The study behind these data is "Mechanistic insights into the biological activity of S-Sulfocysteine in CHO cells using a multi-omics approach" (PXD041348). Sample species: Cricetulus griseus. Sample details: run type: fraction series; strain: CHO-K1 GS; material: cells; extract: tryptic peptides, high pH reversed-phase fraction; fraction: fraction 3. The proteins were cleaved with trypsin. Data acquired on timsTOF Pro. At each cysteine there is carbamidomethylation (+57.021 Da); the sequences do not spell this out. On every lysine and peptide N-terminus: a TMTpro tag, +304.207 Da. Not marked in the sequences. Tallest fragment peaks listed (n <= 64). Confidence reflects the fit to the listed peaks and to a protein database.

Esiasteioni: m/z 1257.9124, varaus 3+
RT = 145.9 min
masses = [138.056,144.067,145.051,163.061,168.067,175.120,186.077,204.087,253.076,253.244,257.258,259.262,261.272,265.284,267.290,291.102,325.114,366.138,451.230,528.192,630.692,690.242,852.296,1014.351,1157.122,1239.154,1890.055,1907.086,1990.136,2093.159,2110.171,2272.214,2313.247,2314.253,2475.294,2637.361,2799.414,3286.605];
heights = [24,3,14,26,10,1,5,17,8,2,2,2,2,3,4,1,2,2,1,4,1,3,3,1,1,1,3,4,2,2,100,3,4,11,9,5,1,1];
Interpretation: unknown
Measured neutral mass: 3770.715 Da